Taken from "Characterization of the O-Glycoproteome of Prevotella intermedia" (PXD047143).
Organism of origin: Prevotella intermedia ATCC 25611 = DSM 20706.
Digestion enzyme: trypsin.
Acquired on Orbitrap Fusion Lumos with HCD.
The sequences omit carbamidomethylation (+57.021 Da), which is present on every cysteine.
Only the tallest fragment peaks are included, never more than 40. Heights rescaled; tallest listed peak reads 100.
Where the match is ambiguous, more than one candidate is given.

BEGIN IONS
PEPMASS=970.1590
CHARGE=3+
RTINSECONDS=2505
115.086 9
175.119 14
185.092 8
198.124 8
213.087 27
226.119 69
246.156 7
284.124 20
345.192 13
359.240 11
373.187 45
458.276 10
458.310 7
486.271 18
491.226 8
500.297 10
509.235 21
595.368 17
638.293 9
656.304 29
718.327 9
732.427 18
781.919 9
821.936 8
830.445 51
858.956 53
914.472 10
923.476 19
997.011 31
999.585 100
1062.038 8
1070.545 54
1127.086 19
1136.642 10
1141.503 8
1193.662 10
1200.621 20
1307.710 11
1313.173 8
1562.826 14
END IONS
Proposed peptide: [+26.0157]-EGAPQFIFFEGPPSANGHPGIHHVLAR
Confidence in the match: probable, 90%
PTMs: an acetaldehyde adduct on the N-terminus
Mass error: -0.6 ppm
Explained intensity: 94%
Cleavages seen: 20 of 26
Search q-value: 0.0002
Protein match: Isoleucine--tRNA ligase (ileS, A0AAD1BKA8)
Species: Prevotella intermedia
Measured neutral mass: 2907.455 Da
Peaks accounted for: 999.585 = y9, 226.119 = internal-PQ, 1070.545 = y20²⁺, 858.956 = y17²⁺, 830.445 = y16²⁺, 373.187 = internal-PQF, 997.011 = y19²⁺, 656.304 = b6, 213.087 = b2, 509.235 = b5, 284.124 = b3, 1200.621 = y22²⁺, 1127.086 = y21²⁺, 923.476 = y18²⁺, 486.271 = internal-PQFI, 732.427 = y6, 595.368 = y5, 175.119 = y1, 1562.826 = y15, 1307.710 = y12, 359.240 = y3, 1193.662 = y11, 914.472 = y18-H2O²⁺, 1136.642 = y10, 500.297 = y9²⁺, 781.919 = y15²⁺, 638.293 = b6-H2O, 1062.038 = y20-NH3²⁺, 1313.173 = y24²⁺, 821.936 = y16-NH3²⁺, 198.124 = internal-PQ-CO, 185.092 = a2, 491.226 = b5-H2O, 246.156 = y2, 458.310 = y4